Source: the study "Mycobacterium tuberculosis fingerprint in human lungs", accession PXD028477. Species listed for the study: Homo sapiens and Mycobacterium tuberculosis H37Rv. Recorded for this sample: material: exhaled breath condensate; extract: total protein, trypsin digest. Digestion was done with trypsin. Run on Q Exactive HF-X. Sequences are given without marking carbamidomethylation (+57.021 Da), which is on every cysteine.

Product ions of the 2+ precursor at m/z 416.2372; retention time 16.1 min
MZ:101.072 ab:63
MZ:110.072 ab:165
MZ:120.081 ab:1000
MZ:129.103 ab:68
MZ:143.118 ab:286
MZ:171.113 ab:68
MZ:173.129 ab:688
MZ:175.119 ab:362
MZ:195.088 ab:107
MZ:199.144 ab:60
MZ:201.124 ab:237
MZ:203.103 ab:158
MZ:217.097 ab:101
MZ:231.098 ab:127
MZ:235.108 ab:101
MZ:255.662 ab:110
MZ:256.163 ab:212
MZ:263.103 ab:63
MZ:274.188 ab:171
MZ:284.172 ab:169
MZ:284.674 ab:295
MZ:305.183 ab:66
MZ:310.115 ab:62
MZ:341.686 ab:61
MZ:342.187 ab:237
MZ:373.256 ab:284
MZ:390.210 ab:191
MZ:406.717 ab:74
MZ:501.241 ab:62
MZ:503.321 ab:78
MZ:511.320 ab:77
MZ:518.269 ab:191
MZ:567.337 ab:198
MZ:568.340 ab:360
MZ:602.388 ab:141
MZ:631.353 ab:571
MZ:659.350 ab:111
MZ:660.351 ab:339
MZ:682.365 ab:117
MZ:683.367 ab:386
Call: TVLQTGGR
Probability correct: 98%
Other contenders: n/a
Mods: none
Molecular formula: C34H62N12O12
Intensity explained: 29%
Source protein: Phosphate ABC transporter substrate-binding protein (Rv1680, O33182)
Location: 71-78
Species: Mycobacterium tuberculosis
Precursor neutral mass: 830.460 Da
Fragment assignments:
101.07,Q immonium
173.13,a(2)+
175.12,y(1)+
201.12,b(2)+
390.21,y(4)+
501.24,y(5)-NH3+
518.27,y(5)+
631.35,y(6)+